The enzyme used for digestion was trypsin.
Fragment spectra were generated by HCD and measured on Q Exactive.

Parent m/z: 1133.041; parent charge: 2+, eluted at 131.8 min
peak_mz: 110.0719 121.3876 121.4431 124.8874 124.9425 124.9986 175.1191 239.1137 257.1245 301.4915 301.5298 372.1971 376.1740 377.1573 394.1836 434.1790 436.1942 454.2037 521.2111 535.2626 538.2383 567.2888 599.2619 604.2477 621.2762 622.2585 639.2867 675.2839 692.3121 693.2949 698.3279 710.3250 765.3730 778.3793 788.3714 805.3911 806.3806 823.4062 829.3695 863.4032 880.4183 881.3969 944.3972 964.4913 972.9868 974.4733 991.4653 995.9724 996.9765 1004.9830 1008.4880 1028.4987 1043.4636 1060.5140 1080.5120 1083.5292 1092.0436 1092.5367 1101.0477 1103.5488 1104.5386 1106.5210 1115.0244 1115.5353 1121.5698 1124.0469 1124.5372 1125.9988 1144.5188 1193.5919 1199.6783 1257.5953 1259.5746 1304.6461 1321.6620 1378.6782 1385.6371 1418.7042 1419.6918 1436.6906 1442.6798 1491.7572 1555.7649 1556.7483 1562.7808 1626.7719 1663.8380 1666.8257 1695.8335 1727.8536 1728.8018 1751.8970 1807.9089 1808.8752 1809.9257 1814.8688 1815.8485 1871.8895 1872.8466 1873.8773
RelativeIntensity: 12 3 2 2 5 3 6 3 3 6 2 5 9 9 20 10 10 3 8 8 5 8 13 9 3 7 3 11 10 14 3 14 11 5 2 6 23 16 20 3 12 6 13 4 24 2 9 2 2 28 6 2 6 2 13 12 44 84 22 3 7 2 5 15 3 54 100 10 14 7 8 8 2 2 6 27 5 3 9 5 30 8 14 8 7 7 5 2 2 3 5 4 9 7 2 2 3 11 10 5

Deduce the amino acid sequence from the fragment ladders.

Precursor (2+) at m/z 1133.041: neutral mass 2264.067 Da.

Here is the y series, read from the C-terminus and starting from water plus a proton (19.018):
y1 175.1191: +156.1013 = R
y 436.1942: +261.0751 = tentatively C(+57.02) + T, or M(+15.99) + N, order unknown
y 599.2619: +163.0677 = Y
y 698.3279: +99.0660 = V
y 829.3695: +131.0416 = M
y 944.3972: +115.0277 = D
y 1043.4636: +99.0664 = V
y 1144.5188: +101.0552 = T
y 1257.5953: +113.0765 = L/I
y 1385.6371: +128.0418 = Q
y 1814.8688: +429.2317 = a gap (residues unknown)
y 1871.8895: +57.0207 = G
How far from the last y ion to MH+? 393.19 = a gap (residues unknown)

b series, read from the N-terminus, beginning at a proton (1.007):
b2 257.1245: +256.1172 = perhaps Q + Q
b3 394.1836: +137.0591 = H
b5 538.2383: +144.0547 = tentatively G + S, order unknown
b6 639.2867: +101.0484 = T
b7 710.3250: +71.0383 = A
b8 823.4062: +113.0812 = L/I
b9 880.4183: +57.0121 = G
b10 1008.4880: +128.0697 = Q
b11 1121.5698: +113.0818 = L/I
b 1666.8257: +545.2559 = a gap (residues unknown)

Given the precursor mass, the b ion at 538.2383 and the y ion at 1814.8688 break bonds that are 87.03 apart: S

Combined: <gap 256.1172>HGSTALGQLTVDMVY<gap 261.0751>R. These steps give only the mass of each gap. Leu and Ile weigh the same, so both are written L.

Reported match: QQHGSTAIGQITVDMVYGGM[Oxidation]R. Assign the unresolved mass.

The gap of 256.1172 is QQ, calculated 256.117.
The gap of 261.0751 is GGM[Oxidation], calculated 261.078.
The peptide's calculated mass is 2264.068 Da.

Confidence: very strong, 99%
Peak assignments:
| m/z | ion |
|---|---|
| 110.0719 | immonium H |
| 175.1191 | y1 |
| 239.1137 | b2-H2O |
| 257.1245 | b2 |
| 372.1971 | y4-CH4SO |
| 376.1740 | b3-H2O |
| 377.1573 | b3-NH3 |
| 394.1836 | b3 |
| 434.1790 | b4-NH3 |
| 436.1942 | y4 |
| 521.2111 | b5-NH3 |
| 535.2626 | y5-CH4SO |
| 538.2383 | b5 |
| 599.2619 | y5 |
| 621.2762 | b6-H2O |
| 622.2585 | b6-NH3 |
| 639.2867 | b6 |
| 692.3121 | b7-H2O |
| 693.2949 | b7-NH3 |
| 698.3279 | y6 |
| 710.3250 | b7 |
| 765.3730 | y7-CH4SO |
| 778.3793 | y14++ |
| 805.3911 | b8-H2O |
| 806.3806 | b8-NH3 |
| 823.4062 | b8 |
| 829.3695 | y7 |
| 863.4032 | b9-NH3 |
| 880.4183 | b9 |
| 944.3972 | y8 |
| 972.9868 | y19-CH4SO++ |
| 991.4653 | b10-NH3 |
| 995.9724 | y19-H2O++ |
| 1004.9830 | y19++ |
| 1008.4880 | b10 |
| 1043.4636 | y9 |
| 1060.5140 | y20-NH3++ |
| 1080.5120 | y10-CH4SO |
| 1101.0477 | p-CH4SO++ |
| 1103.5488 | b11-H2O |
| 1104.5386 | b11-NH3 |
| 1121.5698 | b11 |
| 1124.0469 | p-H2O++ |
| 1124.5372 | p-NH3++ |
| 1144.5188 | y10 |
| 1193.5919 | y11-CH4SO |
| 1257.5953 | y11 |
| 1304.6461 | b13-NH3 |
| 1321.6620 | y12-CH4SO |
| 1378.6782 | y13-CH4SO |
| 1385.6371 | y12 |
| 1418.7042 | b14-H2O |
| 1419.6918 | b14-NH3 |
| 1442.6798 | y13 |
| 1491.7572 | y14-CH4SO |
| 1555.7649 | y14 |
| 1663.8380 | y16-CH4SO |
| 1666.8257 | b16 |
| 1727.8536 | y16 |
| 1807.9089 | y18-CH4SO |
| 1814.8688 | y17 |
| 1871.8895 | y18 |